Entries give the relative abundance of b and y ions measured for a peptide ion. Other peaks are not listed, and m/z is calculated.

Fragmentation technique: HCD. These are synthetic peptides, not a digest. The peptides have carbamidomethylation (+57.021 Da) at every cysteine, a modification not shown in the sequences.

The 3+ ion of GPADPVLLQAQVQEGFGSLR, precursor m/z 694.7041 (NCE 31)
> (155.081,62%) "b2"
> (175.119,70%) "y1"
> (226.119,23%) "b3"
> (288.203,18%) "y2"
> (341.146,78%) "b4"
> (375.235,34%) "y3"
> (383.198,13%) "y7++"
> (432.257,43%) "y4"
> (447.227,8%) "y8++"
> (537.267,59%) "b6"
> (579.325,21%) "y5"
> (636.346,100%) "y6"
> (650.351,30%) "b7"
> (763.435,32%) "b8"
> (765.389,77%) "y7"
> (891.493,16%) "b9"
> (893.448,77%) "y8"
> (962.531,10%) "b10"
> (992.516,63%) "y9"
> (1090.589,20%) "b11"
> (1120.575,8%) "y10"
> (1191.612,13%) "y11"
> (1432.754,2%) "y13"
> (1707.870,2%) "b17"

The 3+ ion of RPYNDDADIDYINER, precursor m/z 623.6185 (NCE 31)
> (175.119,76%) "y1"
> (254.161,36%) "b2"
> (266.148,5%) "y4++"
> (304.162,22%) "y2"
> (323.651,3%) "b5++"
> (347.680,2%) "y5++"
> (381.164,16%) "b6++"
> (405.193,6%) "y6++"
> (416.683,7%) "b7++"
> (417.224,21%) "b3"
> (418.204,85%) "y3"
> (474.196,18%) "b8++"
> (531.289,100%) "y4"
> (646.294,16%) "b5"
> (694.352,75%) "y5"
> (761.321,54%) "b6"
> (809.379,89%) "y6"
> (832.358,27%) "b7"
> (922.463,15%) "y7"
> (947.385,83%) "b8"
> (1037.490,19%) "y8"
> (1108.527,1%) "y9"
> (1175.496,8%) "b10"

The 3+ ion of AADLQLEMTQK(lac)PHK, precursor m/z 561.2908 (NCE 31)
> (143.081,100%) "b2"
> (147.113,21%) "y1"
> (258.108,85%) "b3"
> (284.172,19%) "y2"
> (291.174,2%) "y4++"
> (355.203,2%) "y5++"
> (371.193,14%) "b4"
> (381.224,81%) "y3"
> (405.727,5%) "y6++"
> (471.247,22%) "y7++"
> (499.251,5%) "b5"
> (535.769,6%) "y8++"
> (581.341,21%) "y4"
> (592.311,22%) "y9++"
> (612.335,3%) "b6"
> (656.340,7%) "y10++"
> (709.399,16%) "y5"
> (712.882,7%) "y11++"
> (741.378,1%) "b7"
> (770.395,10%) "y12++"
> (805.914,3%) "y13++"
> (810.447,39%) "y6"
> (941.487,42%) "y7"
> (1070.530,33%) "y8"
> (1183.614,32%) "y9"
> (1301.641,1%) "b11"
> (1311.673,2%) "y10"

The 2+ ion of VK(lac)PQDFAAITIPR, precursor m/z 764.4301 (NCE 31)
> (175.119,43%) "y1"
> (272.172,39%) "y2"
> (300.192,48%) "b2"
> (335.716,1%) "y6++"
> (394.203,3%) "b6++"
> (397.245,1%) "b3"
> (465.240,1%) "b8++"
> (486.303,12%) "y4"
> (525.303,2%) "b4"
> (566.311,4%) "y10++"
> (572.306,2%) "b10++"
> (599.388,21%) "y5"
> (614.838,52%) "y11++"
> (670.425,11%) "y6"
> (677.374,1%) "b12++"
> (714.896,10%) "y12++"
> (741.462,13%) "y7"
> (787.398,1%) "b6"
> (858.436,1%) "b7"
> (888.530,19%) "y8"
> (1003.557,17%) "y9"
> (1131.616,6%) "y10"
> (1143.604,2%) "b10"
> (1228.668,100%) "y11"
> (1256.688,1%) "b11"

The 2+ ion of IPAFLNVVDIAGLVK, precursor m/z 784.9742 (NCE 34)
> (147.113,29%) "y1"
> (211.144,44%) "b2"
> (246.181,25%) "y2"
> (282.181,40%) "b3"
> (359.265,6%) "y3"
> (416.287,36%) "y4"
> (429.250,52%) "b4"
> (487.324,36%) "y5"
> (542.334,8%) "b5"
> (600.408,37%) "y6"
> (656.377,9%) "b6"
> (715.435,36%) "y7"
> (728.432,32%) "y14++"
> (755.445,11%) "b7"
> (814.503,75%) "y8"
> (854.513,3%) "b8"
> (913.572,37%) "y9"
> (969.540,27%) "b9"
> (1027.615,100%) "y10"
> (1082.625,5%) "b10"
> (1140.699,58%) "y11"
> (1210.683,10%) "b12"
> (1287.767,41%) "y12"
> (1358.804,40%) "y13"
> (1455.857,8%) "y14"

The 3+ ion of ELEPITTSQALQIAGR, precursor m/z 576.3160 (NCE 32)
> (175.119,100%) "y1"
> (232.140,22%) "y2"
> (243.134,28%) "b2"
> (272.664,9%) "y5++"
> (303.178,26%) "y3"
> (329.206,13%) "y6++"
> (364.724,6%) "y7++"
> (372.177,6%) "b3"
> (416.262,29%) "y4"
> (544.320,29%) "y5"
> (582.313,10%) "b5"
> (657.404,8%) "y6"
> (678.386,1%) "y13++"
> (728.441,44%) "y7"
> (742.907,4%) "y14++"
> (943.532,9%) "y9"
> (1044.580,2%) "y10"
> (1070.536,1%) "b10"
> (1145.627,7%) "y11"
> (1183.620,2%) "b11"

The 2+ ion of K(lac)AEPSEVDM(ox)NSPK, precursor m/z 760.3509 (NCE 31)
> (147.113,35%) "y1"
> (244.166,93%) "y2"
> (272.160,93%) "b2"
> (331.198,22%) "y3"
> (401.203,100%) "b3"
> (403.689,2%) "y7++"
> (445.241,4%) "y4"
> (498.256,2%) "b4"
> (511.727,2%) "y9++"
> (560.253,11%) "y10++"
> (585.288,3%) "b5"
> (592.276,10%) "y5"
> (624.774,1%) "y11++"
> (707.303,17%) "y6"
> (806.371,10%) "y7"
> (928.426,1%) "b8"
> (935.414,6%) "y8"
> (1022.446,9%) "y9"
> (1119.499,54%) "y10"
> (1248.541,12%) "y11"
> (1319.578,8%) "y12"

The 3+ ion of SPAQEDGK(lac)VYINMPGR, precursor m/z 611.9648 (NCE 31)
> (165.100,12%) "y3++"
> (175.119,41%) "y1"
> (185.092,100%) "b2"
> (232.140,23%) "y2"
> (256.129,4%) "b3"
> (329.193,21%) "y3"
> (344.184,9%) "y6++"
> (384.188,15%) "b4"
> (460.234,18%) "y4"
> (475.250,1%) "y8++"
> (513.230,1%) "b5"
> (574.267,67%) "b10++"
> (574.277,67%) "y5"
> (685.279,1%) "b7"
> (687.361,49%) "y6"
> (753.351,8%) "b13++"
> (850.424,31%) "y7"
> (885.395,10%) "b8"
> (949.492,9%) "y8"
> (984.463,35%) "b9"

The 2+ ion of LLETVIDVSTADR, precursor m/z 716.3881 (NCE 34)
> (175.119,38%) "y1"
> (227.175,45%) "b2"
> (290.146,2%) "y2"
> (356.218,15%) "b3"
> (361.183,3%) "y3"
> (457.266,13%) "b4"
> (462.231,3%) "y4"
> (549.263,24%) "y5"
> (556.334,2%) "b5"
> (648.331,48%) "y6"
> (763.358,58%) "y7"
> (876.442,100%) "y8"
> (975.511,28%) "y9"
> (1076.558,40%) "y10"
> (1205.601,42%) "y11"
> (1318.685,5%) "y12"

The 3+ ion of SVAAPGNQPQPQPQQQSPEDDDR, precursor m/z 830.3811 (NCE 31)
> (175.119,36%) "y1"
> (187.108,79%) "b2"
> (258.145,100%) "b3"
> (290.146,28%) "y2"
> (329.182,30%) "b4"
> (373.651,6%) "y6++"
> (405.173,12%) "y3"
> (426.235,4%) "b5"
> (520.200,10%) "y4"
> (597.299,4%) "b7"
> (609.255,5%) "y10++"
> (649.242,2%) "y5"
> (657.781,68%) "y11++"
> (725.358,22%) "b8"
> (746.295,38%) "y6"
> (770.337,23%) "y13++"
> (822.410,3%) "b9"
> (833.327,29%) "y7"
> (882.893,25%) "y15++"
> (950.469,15%) "b10"
> (961.386,12%) "y8"
> (1032.454,2%) "y18++"
> (1080.981,41%) "y19++"
> (1089.444,11%) "y9"
> (1116.499,3%) "y20++"
> (1175.580,14%) "b12"
> (1272.633,3%) "b13"
> (1314.556,56%) "y11"
> (1539.667,15%) "y13"
> (1764.778,6%) "y15"

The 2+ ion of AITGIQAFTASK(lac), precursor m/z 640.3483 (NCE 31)
> (185.128,32%) "b2"
> (219.134,70%) "y1"
> (286.176,9%) "b3"
> (306.166,100%) "y2"
> (343.198,29%) "b4"
> (377.203,15%) "y3"
> (469.253,1%) "y8++"
> (478.251,16%) "y4"
> (584.340,2%) "b6"
> (625.319,12%) "y5"
> (655.377,13%) "b7"
> (696.356,6%) "y6"
> (802.446,2%) "b8"
> (824.415,2%) "y7"
> (1061.563,1%) "b11"

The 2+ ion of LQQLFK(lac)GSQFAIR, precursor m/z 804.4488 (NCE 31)
> (175.119,92%) "y1"
> (242.150,100%) "b2"
> (288.203,16%) "y2"
> (359.240,12%) "y3"
> (370.208,57%) "b3"
> (444.253,6%) "b7++"
> (483.293,12%) "b4"
> (489.772,5%) "y8++"
> (506.309,10%) "y4"
> (717.393,7%) "b12++"
> (778.421,98%) "y7"
> (830.477,8%) "b6"
> (887.499,2%) "b7"
> (974.531,6%) "b8"
> (978.537,51%) "y8"
> (1125.605,70%) "y9"
> (1238.689,35%) "y10"
> (1366.748,38%) "y11"

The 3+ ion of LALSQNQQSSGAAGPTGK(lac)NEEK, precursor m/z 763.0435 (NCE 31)
> (147.113,9%) "y1"
> (185.128,28%) "b2"
> (203.103,2%) "y3++"
> (260.124,1%) "y4++"
> (276.155,14%) "y2"
> (298.213,23%) "b3"
> (360.182,1%) "y5++"
> (385.245,7%) "b4"
> (405.198,2%) "y3"
> (487.743,70%) "y8++"
> (513.303,15%) "b5"
> (516.254,47%) "y9++"
> (519.241,20%) "y4"
> (551.772,7%) "y10++"
> (627.346,5%) "b6"
> (719.357,35%) "y5"
> (755.405,13%) "b7"
> (776.378,44%) "y6"
> (877.426,27%) "y7"
> (883.463,7%) "b8"
> (970.495,5%) "b9"
> (974.479,100%) "y8"
> (1006.488,3%) "b20++"
> (1031.500,87%) "y9"
> (1102.537,25%) "y10"
> (1114.549,6%) "b11"
> (1173.575,8%) "y11"
> (1185.586,2%) "b12"
> (1230.596,12%) "y12"
> (1317.628,1%) "y13"
> (1404.660,1%) "y14"